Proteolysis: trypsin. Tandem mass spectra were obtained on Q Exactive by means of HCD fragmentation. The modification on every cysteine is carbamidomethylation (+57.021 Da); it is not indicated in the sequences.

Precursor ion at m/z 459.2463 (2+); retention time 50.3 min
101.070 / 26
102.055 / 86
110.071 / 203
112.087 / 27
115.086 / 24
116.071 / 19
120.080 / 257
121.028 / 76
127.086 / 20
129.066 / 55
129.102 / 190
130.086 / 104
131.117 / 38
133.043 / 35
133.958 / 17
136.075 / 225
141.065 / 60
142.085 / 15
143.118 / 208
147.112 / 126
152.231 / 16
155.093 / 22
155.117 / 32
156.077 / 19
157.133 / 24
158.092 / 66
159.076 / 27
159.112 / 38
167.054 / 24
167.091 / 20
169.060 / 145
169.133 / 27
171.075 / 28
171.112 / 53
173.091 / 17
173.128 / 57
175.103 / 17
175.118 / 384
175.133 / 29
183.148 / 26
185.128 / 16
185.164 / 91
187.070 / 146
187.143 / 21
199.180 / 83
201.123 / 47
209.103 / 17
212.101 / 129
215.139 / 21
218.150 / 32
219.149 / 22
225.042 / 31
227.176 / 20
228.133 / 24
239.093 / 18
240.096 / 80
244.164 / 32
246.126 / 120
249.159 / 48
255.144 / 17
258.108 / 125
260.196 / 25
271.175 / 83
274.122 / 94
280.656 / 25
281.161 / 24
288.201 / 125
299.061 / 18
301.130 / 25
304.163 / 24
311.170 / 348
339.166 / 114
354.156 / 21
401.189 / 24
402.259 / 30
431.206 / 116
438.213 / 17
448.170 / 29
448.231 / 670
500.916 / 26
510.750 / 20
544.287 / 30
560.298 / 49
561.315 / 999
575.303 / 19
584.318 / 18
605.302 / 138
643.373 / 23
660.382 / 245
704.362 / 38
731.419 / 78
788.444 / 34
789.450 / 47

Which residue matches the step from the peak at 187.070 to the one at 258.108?
Gap of 71.038 observed, consistent with residue mass 71.037 for alanine (A).

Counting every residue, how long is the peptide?
A total of 8 residues.

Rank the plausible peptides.
EGAVICLR
Estimated confidence: secure

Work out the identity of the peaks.
101.070 -> int. GA-CO; 102.055 -> a1; 112.087 -> imm. R-NH3; 129.066 -> int. GA; 133.043 -> imm. C(cam); 143.118 -> int. AV-CO; 158.092 -> y1-NH3; 159.076 -> a2; 169.060 -> b2-H2O; 171.112 -> int. AV; 175.118 -> y1; 187.070 -> b2; 228.133 -> int. GAV; 240.096 -> b3-H2O; 246.126 -> int. IC-CO; 258.108 -> b3; 271.175 -> y2-NH3; 274.122 -> int. IC; 281.161 -> y4 2+; 288.201 -> y2; 339.166 -> b4-H2O; 431.206 -> y3-NH3; 448.231 -> y3; 544.287 -> y4-NH3; 561.315 -> y4; 660.382 -> y5; 731.419 -> y6; 788.444 -> y7

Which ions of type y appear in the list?
y1, y2, y3, y4, y5, y6 and y7.

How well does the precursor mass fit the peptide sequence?
By calculation the m/z is 459.2473, which means an error of -2.2 ppm.

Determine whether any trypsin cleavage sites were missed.
The peptide contains none.